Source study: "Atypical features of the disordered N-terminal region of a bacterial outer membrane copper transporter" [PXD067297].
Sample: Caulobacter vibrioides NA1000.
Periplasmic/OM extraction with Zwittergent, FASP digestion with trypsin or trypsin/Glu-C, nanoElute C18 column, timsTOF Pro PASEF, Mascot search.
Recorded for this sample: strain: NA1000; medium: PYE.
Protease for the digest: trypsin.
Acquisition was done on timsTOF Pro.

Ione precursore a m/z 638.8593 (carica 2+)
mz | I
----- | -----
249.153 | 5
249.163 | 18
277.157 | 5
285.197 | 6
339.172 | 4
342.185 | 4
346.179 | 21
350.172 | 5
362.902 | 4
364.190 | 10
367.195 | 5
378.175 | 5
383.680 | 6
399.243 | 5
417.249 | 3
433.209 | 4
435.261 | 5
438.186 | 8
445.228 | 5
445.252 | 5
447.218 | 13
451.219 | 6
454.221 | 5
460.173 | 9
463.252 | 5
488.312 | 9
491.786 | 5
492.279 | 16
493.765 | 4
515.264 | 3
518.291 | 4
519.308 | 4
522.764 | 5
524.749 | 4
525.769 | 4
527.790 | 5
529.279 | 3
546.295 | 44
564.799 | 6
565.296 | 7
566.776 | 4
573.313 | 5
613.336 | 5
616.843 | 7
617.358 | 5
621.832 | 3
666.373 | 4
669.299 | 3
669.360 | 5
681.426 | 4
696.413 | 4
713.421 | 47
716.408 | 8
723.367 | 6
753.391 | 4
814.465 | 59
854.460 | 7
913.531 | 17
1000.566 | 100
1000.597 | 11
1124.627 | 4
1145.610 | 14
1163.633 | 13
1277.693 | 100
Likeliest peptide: IYSVTPQVELK (99%)
Modified residues: none
Theoretical neutral mass: 1275.7075 Da
Bonds covered: 6 of 10
Precursor neutral mass: 1275.704 Da
Termini: one end was not made by the enzyme
Fragment annotation: a2 (249.163), b2 (277.157), b3-18 (346.179), int. YSV (350.172), b3 (364.190), a4 (435.261), b4-18 (445.252), int. YSVT (451.219), b4 (463.252), y4 (488.312), y9-18^2 (491.786), y9-17^2 (492.279), b5-18 (546.295), y10-18^2 (573.313), y6 (713.421), y7 (814.465), y8 (913.531), y9 (1000.566), y10-18 (1145.610), y10 (1163.633)